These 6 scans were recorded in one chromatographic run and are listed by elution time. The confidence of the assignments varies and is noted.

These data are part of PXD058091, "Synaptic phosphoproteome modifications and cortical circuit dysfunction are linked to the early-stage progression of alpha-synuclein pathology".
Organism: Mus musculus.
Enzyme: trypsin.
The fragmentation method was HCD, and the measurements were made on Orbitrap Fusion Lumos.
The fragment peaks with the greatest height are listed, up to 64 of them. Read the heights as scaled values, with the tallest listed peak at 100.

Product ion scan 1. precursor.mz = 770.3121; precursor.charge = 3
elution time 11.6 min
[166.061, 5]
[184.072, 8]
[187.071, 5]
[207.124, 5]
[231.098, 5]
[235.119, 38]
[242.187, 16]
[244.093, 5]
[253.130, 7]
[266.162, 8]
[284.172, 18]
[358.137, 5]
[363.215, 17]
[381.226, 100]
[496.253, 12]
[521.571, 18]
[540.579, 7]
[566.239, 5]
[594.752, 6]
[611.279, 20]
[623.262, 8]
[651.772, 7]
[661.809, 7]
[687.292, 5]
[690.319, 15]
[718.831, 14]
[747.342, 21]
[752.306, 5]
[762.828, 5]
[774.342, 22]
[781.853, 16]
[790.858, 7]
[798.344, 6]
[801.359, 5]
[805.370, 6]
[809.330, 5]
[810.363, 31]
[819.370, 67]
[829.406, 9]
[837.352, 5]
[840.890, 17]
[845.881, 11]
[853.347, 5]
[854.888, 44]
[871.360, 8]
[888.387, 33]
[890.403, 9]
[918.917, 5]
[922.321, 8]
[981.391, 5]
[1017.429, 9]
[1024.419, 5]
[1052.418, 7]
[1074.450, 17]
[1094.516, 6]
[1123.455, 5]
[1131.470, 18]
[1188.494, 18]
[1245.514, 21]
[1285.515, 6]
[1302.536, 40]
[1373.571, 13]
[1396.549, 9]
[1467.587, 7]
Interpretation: DQNGTWEMESNENFEGYMK (strong)
Calculated monoisotopic mass: 2307.9049 Da | Precursor error: +4.2 ppm | Share of listed intensity explained: 12% | Protein: Retinol-binding protein 2 (Rbp2, Q08652)
Fragment assignments:
774.342  y6
888.387  y7 +N
1017.429  y8 +E
1131.470  y9 +N
566.239  y9²⁺
244.093  b2 +DQ
358.137  b3 +N
871.360  y7-NH3
Likely also present: LKTENAGDQHGGGGGGGSGAAGGGGGENYDDPHK (4+, m/z 771.09): b2 242.187, y2 284.172, y5 611.279, b8 829.406, b10 1094.516, y12 1245.514, y13 1302.536, y14 1373.571

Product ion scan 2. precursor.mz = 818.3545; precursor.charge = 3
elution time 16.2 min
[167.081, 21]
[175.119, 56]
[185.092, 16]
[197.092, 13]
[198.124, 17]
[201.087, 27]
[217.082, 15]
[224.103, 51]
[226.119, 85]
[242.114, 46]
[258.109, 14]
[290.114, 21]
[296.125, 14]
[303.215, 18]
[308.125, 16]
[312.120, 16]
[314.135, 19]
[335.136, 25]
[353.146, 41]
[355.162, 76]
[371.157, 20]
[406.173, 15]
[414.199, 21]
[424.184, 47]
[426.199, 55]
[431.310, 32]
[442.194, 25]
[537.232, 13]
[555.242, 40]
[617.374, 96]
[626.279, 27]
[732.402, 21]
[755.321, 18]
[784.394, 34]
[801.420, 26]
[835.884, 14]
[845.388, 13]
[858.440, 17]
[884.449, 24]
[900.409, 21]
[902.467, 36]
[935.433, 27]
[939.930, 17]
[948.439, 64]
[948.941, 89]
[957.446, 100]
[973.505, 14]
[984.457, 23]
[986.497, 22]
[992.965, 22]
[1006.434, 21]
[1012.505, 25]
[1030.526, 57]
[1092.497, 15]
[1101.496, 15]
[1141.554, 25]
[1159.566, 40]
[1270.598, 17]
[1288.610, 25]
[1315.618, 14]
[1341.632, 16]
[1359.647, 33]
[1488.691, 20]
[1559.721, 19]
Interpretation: GPSEAPQEAEAEEGATS[Phospho]DGEKKR (strong)
Calculated monoisotopic mass: 2452.0391 Da | Precursor error: +1.0 ppm | Share of listed intensity explained: 68% | Protein: A-kinase anchor protein 12 (Akap12, Q9WTQ5)
Fragment assignments:
175.119  y1 +R
303.215  y2 +K
431.310  y3 +K
617.374  y5 +GE
732.402  y6 +D
1006.434  y18²⁺
242.114  b3 +GPS
371.157  b4 +E
442.194  b5 +A
801.420  y7-H3PO4
902.467  y8-H3PO4
973.505  y9-H3PO4
1030.526  y10-H3PO4
1159.566  y11-H3PO4
1288.610  y12-H3PO4
1359.647  y13-H3PO4
1488.691  y14-H3PO4
1559.721  y15-H3PO4
957.446  y18-H3PO4²⁺
992.965  y19-H3PO4²⁺
224.103  b3-H2O
353.146  b4-H2O
424.184  b5-H2O
414.199  a5
167.081  internal-PS-H2O
185.092  internal-PS
198.124  internal-PQ-CO
201.087  internal-EA
217.082  internal-SE
226.119  internal-PQ
258.109  internal-QE
296.125  internal-PSE-H2O
314.135  internal-PSE
355.162  internal-PQE
426.199  internal-EAPQ
555.242  internal-PQEAE
626.279  internal-PQEAEA

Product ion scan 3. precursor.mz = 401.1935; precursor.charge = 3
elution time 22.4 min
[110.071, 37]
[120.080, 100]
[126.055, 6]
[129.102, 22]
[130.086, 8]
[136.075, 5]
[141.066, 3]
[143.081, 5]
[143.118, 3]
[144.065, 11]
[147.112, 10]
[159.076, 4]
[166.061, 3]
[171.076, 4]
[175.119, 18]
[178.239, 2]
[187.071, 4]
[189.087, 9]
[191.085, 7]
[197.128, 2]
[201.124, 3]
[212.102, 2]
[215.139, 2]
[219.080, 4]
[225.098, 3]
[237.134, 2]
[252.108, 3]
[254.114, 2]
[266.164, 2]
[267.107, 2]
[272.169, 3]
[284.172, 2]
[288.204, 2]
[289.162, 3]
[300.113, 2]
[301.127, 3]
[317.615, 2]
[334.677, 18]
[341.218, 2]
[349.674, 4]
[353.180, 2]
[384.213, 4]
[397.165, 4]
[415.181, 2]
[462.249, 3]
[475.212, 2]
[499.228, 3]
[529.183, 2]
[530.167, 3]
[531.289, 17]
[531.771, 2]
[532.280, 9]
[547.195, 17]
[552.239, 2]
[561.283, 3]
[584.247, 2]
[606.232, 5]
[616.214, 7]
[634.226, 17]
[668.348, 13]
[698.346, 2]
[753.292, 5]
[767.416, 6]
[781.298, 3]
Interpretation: DTSMVHELNR (very strong)
Calculated monoisotopic mass: 1200.5557 Da | Precursor error: +2.5 ppm | Share of listed intensity explained: 27% | Protein: Protein transport protein Sec61 subunit alpha isoform 2 (Sec61a2, Q9JLR1)
Fragment assignments:
175.119  y1 +R
289.162  y2 +N
531.289  y4 +EL
668.348  y5 +H
334.677  y5²⁺
767.416  y6 +V
384.213  y6²⁺
189.087  a2
110.071  imm H

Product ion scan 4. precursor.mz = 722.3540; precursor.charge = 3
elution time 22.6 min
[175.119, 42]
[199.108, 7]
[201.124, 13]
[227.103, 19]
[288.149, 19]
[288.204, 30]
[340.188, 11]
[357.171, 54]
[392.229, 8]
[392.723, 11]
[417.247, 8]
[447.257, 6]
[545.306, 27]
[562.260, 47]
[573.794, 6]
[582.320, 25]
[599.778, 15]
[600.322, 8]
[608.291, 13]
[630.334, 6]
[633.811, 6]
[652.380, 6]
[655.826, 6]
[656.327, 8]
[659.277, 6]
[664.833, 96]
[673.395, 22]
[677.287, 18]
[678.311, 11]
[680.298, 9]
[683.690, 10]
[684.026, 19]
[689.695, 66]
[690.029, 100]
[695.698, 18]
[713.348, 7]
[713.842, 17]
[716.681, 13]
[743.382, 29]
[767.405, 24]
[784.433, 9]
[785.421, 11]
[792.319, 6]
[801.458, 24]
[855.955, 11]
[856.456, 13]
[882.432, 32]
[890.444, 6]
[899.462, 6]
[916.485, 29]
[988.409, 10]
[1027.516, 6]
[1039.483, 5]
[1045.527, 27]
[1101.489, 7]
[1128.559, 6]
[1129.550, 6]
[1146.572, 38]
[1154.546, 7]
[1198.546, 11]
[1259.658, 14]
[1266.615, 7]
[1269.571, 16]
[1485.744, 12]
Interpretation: RMS[Phospho]PKPELTEDQKQEIR (very strong)
Calculated monoisotopic mass: 2164.0348 Da | Precursor error: +2.5 ppm | Share of listed intensity explained: 62% | Protein: Centrin-2 (Cetn2, Q9R1K9)
Fragment assignments:
175.119  y1 +R
288.204  y2 +I
417.247  y3 +E
545.306  y4 +Q
673.395  y5 +K
801.458  y6 +Q
916.485  y7 +D
1045.527  y8 +E
1146.572  y9 +T
573.794  y9²⁺
1259.658  y10 +L
630.334  y10²⁺
1485.744  y12 +PE
743.382  y12²⁺
855.955  y14²⁺ +PK
288.149  b2 +RM
680.298  b5 +S[Phospho]PK
784.433  y6-NH3
392.229  y6-H2O²⁺
392.723  y6-NH3²⁺
899.462  y7-NH3
1027.516  y8-H2O
1128.559  y9-H2O
1129.550  y9-NH3
357.171  b3-H3PO4
582.320  b5-H3PO4
340.188  b6-H3PO4²⁺
1266.615  b11-H3PO4
633.811  b11-H3PO4²⁺
890.444  b15-H3PO4²⁺
689.695  precursor-H3PO4³⁺
716.681  precursor-NH3³⁺
199.108  internal-PE-CO
227.103  internal-PE
690.029  precursor-H3PO4³⁺ isotope
856.456  y14²⁺ isotope

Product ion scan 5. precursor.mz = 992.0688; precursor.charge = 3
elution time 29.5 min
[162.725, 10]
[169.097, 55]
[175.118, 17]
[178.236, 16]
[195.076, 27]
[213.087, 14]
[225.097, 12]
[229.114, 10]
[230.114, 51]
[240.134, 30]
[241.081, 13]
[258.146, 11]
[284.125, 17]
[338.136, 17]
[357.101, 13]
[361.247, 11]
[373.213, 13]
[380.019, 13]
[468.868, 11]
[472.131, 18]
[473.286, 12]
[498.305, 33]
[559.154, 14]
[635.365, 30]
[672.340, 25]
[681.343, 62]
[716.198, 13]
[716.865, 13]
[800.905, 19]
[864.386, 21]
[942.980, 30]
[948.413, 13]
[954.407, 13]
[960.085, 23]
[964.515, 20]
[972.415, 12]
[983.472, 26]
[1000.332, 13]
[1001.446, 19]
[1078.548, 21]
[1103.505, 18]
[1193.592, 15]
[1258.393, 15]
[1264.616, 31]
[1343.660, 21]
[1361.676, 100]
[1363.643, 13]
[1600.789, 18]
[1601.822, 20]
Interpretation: TQS[Phospho]DDSGDDDEEPAAPADNSELHHTLK (weak); alternatively TQSDDS[Phospho]GDDDEEPAAPADNSELHHTLK (weak)
Protein: Oxysterol-binding protein 2 (Osbp2, Q5QNQ6)
Fragment assignments, taking the likeliest candidate:
361.247  y3 +TLK
498.305  y4 +H
635.365  y5 +H
964.515  y8 +SEL
1078.548  y9 +N
1193.592  y10 +D
1264.616  y11 +A
1361.676  y12 +P
681.343  y12²⁺
716.865  y13²⁺ +A
1600.789  y15 +PA
800.905  y15²⁺
230.114  b2 +TQ
1343.660  y12-H2O
672.340  y12-H2O²⁺
213.087  b2-NH3
169.097  internal-PA
240.134  internal-PAA
284.125  internal-PAD

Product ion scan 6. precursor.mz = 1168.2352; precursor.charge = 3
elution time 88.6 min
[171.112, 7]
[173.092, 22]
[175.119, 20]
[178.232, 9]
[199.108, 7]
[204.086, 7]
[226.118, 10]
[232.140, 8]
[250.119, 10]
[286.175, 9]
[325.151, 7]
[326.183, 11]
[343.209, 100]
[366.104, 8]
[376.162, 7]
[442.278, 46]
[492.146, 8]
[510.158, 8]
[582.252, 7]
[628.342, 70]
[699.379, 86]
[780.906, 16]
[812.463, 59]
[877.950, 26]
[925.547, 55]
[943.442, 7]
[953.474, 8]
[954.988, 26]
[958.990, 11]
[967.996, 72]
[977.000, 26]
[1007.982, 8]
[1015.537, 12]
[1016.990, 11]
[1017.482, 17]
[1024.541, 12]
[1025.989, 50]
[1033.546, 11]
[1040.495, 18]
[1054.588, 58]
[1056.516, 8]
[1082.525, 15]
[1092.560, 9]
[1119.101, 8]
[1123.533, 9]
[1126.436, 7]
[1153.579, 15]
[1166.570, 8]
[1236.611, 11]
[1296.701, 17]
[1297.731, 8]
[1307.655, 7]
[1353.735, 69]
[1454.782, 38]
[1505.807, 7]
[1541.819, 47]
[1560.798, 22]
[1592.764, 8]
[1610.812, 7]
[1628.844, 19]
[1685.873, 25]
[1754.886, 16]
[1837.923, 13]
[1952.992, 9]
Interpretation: S[Phospho]LDGAPIGVVDQSPPGEGSVPGPGVISYTTIQDGR (very weak); alternatively SLDGAPIGVVDQS[Phospho]PPGEGSVPGPGVISYTTIQDGR (very weak)
Fragment assignments, taking the likeliest candidate:
175.119  y1 +R
232.140  y2 +G
953.474  y8
1040.495  y9 +S
1153.579  y10 +I
1560.798  y15
780.906  y15²⁺
1092.560  y22²⁺